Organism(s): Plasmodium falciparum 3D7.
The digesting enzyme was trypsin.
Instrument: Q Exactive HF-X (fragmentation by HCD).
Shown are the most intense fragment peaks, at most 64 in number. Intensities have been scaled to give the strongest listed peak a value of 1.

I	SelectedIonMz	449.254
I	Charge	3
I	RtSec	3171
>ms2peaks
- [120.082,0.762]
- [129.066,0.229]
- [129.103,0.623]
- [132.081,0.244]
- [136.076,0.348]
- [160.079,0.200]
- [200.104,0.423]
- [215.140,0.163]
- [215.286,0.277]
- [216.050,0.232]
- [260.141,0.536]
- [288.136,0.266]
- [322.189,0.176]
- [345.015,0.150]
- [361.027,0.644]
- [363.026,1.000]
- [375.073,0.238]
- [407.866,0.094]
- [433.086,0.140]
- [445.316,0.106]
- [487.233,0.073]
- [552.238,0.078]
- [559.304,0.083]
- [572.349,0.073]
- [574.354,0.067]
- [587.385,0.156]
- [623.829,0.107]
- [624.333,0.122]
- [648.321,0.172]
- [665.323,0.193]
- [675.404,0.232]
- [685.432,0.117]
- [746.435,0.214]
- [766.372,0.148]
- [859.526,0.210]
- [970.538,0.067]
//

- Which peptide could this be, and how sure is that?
  TWAQLATELKGK
Chance of being right: 0.99

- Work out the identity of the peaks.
  - 129.10: y1-H2O
- 260.14: a2
- 288.14: b2
- 675.40: y6
- 746.44: y7
- 859.53: y8
- 445.32: y4
- 487.23: b4
- 574.35: y5
- 970.54: y9-NH3

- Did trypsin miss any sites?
  Yes, 1: after K10.

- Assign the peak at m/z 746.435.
  m/z 746.435 corresponds to y7, i.e. the last 7 residues (ATELKGK), charge 1+.